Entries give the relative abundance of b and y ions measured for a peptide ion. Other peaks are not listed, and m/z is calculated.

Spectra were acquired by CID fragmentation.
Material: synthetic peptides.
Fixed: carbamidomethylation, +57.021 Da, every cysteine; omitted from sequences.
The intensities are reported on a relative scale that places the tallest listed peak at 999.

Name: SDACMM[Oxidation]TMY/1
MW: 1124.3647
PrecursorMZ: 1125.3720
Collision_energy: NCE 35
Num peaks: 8
561.205 62 y4
565.174 37 b5
692.245 50 y5
712.210 162 b6
813.258 175 b7
852.276 50 y6
923.313 37 y7
944.298 999 b8

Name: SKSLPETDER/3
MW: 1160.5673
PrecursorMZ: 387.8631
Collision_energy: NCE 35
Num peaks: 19
175.119 138 y1
216.134 276 b2
257.155 241 b5^2+
260.622 517 y4^2+
303.166 34 b3
304.162 413 y2
321.676 999 b6^2+
372.200 413 b7^2+
373.669 551 y6^2+
416.250 861 b4
419.188 413 y3
429.714 138 b8^2+
430.211 69 y7^2+
473.727 69 y8^2+
494.235 34 b9^2+
513.303 34 b5
520.236 792 y4
642.346 207 b6
649.279 69 y5

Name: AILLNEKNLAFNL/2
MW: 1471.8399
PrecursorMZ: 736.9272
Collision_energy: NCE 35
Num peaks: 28
246.145 130 y2
298.213 70 b3
393.213 160 y3
410.240 10 y7^2+
411.297 80 b4
464.250 110 y4
505.306 20 b9^2+
525.340 60 b5
531.783 10 y9^2+
540.824 200 b10^2+
577.334 60 y5
588.325 70 y10^2+
614.358 280 b11^2+
644.867 180 y11^2+
654.382 270 b6
671.380 999 b12^2+
691.377 220 y6
701.409 110 y12^2+
782.477 40 b7
819.472 90 y7
896.520 100 b8
948.515 70 y8
1009.604 370 b9
1062.558 220 y9
1080.641 599 b10
1175.642 80 y10
1227.710 569 b11
1288.726 20 y11

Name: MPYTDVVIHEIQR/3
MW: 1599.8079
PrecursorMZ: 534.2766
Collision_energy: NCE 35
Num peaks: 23
229.101 60 b2
341.685 70 y5^2+
392.164 60 b3
398.227 60 y6^2+
416.262 40 y3
447.761 30 y7^2+
493.212 20 b4
497.296 160 y8^2+
528.763 90 b9^2+
545.304 60 y4
554.809 100 y9^2+
593.284 30 b10^2+
605.333 170 y10^2+
608.238 140 b5
682.363 80 y5
686.865 599 y11^2+
707.307 20 b6
713.855 30 b12^2+
735.391 999 y12^2+
795.447 20 y6
806.375 40 b7
894.516 20 y7
919.459 30 b8

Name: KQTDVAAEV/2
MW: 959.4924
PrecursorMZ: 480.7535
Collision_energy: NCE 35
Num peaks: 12
247.129 170 y2
318.166 90 y3
358.208 170 b3
389.203 150 y4
422.214 999 b8^2+
473.235 30 b4
572.304 240 b5
603.298 20 y6
643.341 240 b6
704.346 20 y7
714.378 609 b7
843.421 699 b8

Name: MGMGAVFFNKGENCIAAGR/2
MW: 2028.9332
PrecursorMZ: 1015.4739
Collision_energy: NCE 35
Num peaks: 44
374.215 120 y4
448.168 60 b5
474.222 20 y9^2+
487.299 60 y5
538.269 30 y10^2+
547.237 60 b6
570.770 30 b11^2+
595.291 40 y11^2+
647.329 70 y6
668.825 20 y12^2+
692.313 40 b13^2+
694.305 70 b7
742.359 150 y13^2+
761.372 280 y7
772.328 40 b14^2+
791.893 220 y14^2+
827.412 90 y15^2+
828.870 30 b15^2+
841.374 70 b8
855.923 280 y16^2+
864.389 30 b16^2+
890.415 150 y8
899.907 80 b17^2+
921.443 170 y17^2+
928.418 20 b18^2+
947.436 999 y9
949.954 90 y18^2+
955.416 80 b9
1075.531 300 y10
1083.511 80 b10
1140.533 60 b11
1189.574 559 y11
1269.575 130 b12
1336.643 440 y12
1383.618 50 b13
1483.711 649 y13
1543.649 30 b14
1582.779 120 y14
1653.817 10 y15
1656.733 70 b15
1710.838 20 y16
1727.770 40 b16
1798.807 40 b17
1855.829 30 b18

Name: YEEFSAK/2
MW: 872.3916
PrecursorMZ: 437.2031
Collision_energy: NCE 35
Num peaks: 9
147.113 30 y1
218.150 10 y2
293.113 420 b2
305.182 40 y3
422.156 60 b3
452.250 120 y4
569.224 10 b4
581.293 999 y5
710.336 170 y6

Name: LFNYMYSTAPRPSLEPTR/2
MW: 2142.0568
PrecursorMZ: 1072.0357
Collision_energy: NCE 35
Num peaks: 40
373.219 400 y3
375.203 80 b3
502.262 50 y4
526.796 50 y9^2+
538.266 60 b4
562.315 100 y10^2+
612.838 30 y11^2+
615.346 40 y5
656.354 90 y12^2+
669.307 50 b5
702.378 70 y6
721.350 20 b12^2+
737.886 40 y13^2+
764.866 20 b13^2+
799.431 669 y7
803.406 50 y14^2+
832.370 40 b6
884.938 200 y15^2+
885.930 30 b15^2+
919.402 40 b7
934.456 50 b16^2+
941.959 190 y16^2+
955.532 10 y8
984.980 20 b17^2+
1015.494 50 y17^2+
1020.450 40 b8
1052.585 180 y9
1091.487 20 b9
1123.622 70 y10
1188.539 10 b10
1224.670 30 y11
1311.702 40 y12
1344.641 370 b11
1441.693 20 b12
1474.765 30 y13
1528.725 30 b13
1605.805 20 y14
1641.809 70 b14
1770.852 999 b15
1968.952 110 b17